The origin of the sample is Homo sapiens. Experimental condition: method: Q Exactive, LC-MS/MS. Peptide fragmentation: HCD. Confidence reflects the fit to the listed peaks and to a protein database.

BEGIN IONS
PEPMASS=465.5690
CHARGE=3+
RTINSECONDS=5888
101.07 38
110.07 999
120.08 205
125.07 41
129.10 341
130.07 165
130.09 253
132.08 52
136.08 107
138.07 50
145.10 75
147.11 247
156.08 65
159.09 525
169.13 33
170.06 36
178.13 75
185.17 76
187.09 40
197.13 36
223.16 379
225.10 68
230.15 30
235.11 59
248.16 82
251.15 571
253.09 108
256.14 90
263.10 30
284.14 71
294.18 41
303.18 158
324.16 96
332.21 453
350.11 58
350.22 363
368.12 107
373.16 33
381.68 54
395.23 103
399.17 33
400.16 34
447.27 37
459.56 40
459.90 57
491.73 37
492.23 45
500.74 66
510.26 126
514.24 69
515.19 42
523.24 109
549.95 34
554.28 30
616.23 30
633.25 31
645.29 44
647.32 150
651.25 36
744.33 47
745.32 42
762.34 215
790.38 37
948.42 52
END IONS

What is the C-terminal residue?
Lysine (K)

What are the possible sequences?
HLVPWN[Deamidated]HDFTK
Posterior probability: 99%

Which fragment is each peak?
ion	m/z
Imm-H	110.07
b2	251.15
Imm-W	159.09
b3-H2O	332.21
a2	223.16
b3	350.22
y1-H2O	129.10
y1-NH3	130.09
y1	147.11
y6	762.34
Imm-F	120.08
y5	647.32
y4	510.26
y8 2+	523.24
N[Deamidated]H internal	253.09
N[Deamidated]HD internal	368.12
y3	395.23
y5 2+	324.16
PW-CO internal	256.14
y2	248.16
PW internal	284.14
y8-H2O 2+	514.24
N[Deamidated]H-CO internal	225.10
b8 2+	500.74
DF-CO internal	235.11
precursor-H2O 3+ 13C	459.90
y6 2+	381.68
y7	948.42
y6-H2O	744.33
b8-H2O 2+ 13C	492.23
N[Deamidated]HDF internal	515.19
y6-NH3	745.32
precursor-H2O 3+	459.56
b4	447.27
b8-H2O 2+	491.73
PWN[Deamidated]HD internal	651.25
VP internal	197.13
HDF internal	400.16
PWN[Deamidated] internal	399.17
y6-NH3 2+	373.16
VP-CO internal	169.13
y2-H2O	230.15
DF internal	263.10

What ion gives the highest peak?
The peak at m/z 110.07 belongs to Imm-H, i.e. the immonium ion of histidine.

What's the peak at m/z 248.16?
The m/z 248.16 peak is y2, meaning the last 2 residues (TK), charge 1+.

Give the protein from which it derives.
Carbamoyl-phosphate synthase [ammonia], mitochondrial (CPS1, P31327), residues 243 to 253.

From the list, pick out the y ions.
y1, y2, y3, y4, y5, y6, y7 and y8.